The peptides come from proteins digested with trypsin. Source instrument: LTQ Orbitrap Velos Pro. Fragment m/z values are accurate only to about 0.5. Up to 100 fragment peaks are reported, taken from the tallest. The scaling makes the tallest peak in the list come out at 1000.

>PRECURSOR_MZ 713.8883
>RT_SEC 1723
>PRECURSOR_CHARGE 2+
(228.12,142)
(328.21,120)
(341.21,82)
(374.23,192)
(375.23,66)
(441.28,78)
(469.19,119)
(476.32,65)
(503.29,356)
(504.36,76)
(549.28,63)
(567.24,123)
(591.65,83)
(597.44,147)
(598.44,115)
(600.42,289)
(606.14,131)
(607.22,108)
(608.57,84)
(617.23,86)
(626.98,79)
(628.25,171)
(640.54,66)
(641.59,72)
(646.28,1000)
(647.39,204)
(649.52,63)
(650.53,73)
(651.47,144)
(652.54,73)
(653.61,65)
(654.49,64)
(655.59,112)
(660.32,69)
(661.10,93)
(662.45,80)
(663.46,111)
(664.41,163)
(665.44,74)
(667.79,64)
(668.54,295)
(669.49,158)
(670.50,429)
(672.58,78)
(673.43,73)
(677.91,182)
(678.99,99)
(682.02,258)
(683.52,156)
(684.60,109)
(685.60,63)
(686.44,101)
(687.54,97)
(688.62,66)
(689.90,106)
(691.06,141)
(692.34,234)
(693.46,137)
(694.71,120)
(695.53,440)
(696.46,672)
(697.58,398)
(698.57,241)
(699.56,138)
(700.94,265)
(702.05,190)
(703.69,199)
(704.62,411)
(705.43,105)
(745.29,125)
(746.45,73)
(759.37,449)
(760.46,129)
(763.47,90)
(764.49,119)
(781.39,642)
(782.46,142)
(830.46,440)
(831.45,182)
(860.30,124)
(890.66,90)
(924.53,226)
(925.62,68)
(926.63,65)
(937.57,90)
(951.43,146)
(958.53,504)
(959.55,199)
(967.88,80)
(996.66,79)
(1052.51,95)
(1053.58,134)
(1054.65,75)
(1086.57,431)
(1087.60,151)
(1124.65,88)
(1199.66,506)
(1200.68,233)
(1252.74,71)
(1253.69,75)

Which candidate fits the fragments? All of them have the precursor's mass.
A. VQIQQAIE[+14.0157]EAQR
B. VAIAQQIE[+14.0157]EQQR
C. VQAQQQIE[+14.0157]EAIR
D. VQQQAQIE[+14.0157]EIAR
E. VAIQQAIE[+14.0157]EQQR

Answer A: VQIQQAIE[+14.0157]EAQR. Counting the matched b and y ions gives 20 for A, 5 for B, 6 for C, 6 for D and 5 for E.

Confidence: 90%
Explained peaks:
b2	228.12
b3	341.21
y3	374.23
y3 iso1	375.23
a4	441.28
b4	469.19
y4	503.29
y4 iso1	504.36
b5	597.44
y10^2	600.42
y5	646.28
y5 iso1	647.39
y11^2	664.41
precursor-H2O^2	704.62
y6	759.37
y6 iso1	760.46
b7-H2O	763.47
b7-NH3	764.49
b7	781.39
b7 iso1	782.46
y7	830.46
y7 iso1	831.45
b8	924.53
b8 iso1	925.62
y8	958.53
y8 iso1	959.55
b9	1053.58
b9 iso1	1054.65
y9	1086.57
y9 iso1	1087.60
b10	1124.65
y10	1199.66
y10 iso1	1200.68
b11	1252.74